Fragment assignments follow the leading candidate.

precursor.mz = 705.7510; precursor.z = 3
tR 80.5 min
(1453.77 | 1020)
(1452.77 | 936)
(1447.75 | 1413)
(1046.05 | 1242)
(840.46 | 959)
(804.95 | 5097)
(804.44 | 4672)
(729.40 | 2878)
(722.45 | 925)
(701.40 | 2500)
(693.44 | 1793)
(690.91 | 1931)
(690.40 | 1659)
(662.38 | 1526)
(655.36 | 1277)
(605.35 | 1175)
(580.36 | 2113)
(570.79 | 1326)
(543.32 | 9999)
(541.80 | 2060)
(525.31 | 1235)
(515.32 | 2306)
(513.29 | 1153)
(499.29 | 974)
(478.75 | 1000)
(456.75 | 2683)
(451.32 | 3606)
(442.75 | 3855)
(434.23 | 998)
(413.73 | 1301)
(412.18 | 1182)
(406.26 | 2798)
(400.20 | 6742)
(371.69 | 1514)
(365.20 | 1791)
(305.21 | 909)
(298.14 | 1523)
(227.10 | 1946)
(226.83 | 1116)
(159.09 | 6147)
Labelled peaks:
451.32 y1 +K[TMTpro]
580.36 y2 +E
693.44 y3 +L
371.69 b4(2+)
400.20 b5(2+) +G
456.75 b6(2+) +L
513.29 b7(2+) +I
541.80 b8(2+) +G
655.36 b10(2+) +LN
406.26 a1
305.21 tag ion
Best hit: [TMTpro]-EGHNGLIGLNLLEK[TMTpro]
Probability: 99%
Formula: C82[13C]14H161N21[15N]4O27 | Matched intensity: 29% | Observed mass: 2114.231 Da

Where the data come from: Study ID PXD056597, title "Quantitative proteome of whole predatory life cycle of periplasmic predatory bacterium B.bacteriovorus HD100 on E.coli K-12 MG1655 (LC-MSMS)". The origin of the sample is Bdellovibrio bacteriovorus HD100. Recorded for this sample: strain: HD100 and K-12 MG1655; material: cell pellet; genotype: wild type; medium: Ca/HEPES buffer. The protease here was trypsin. The mass spectrometer was Orbitrap Fusion Lumos.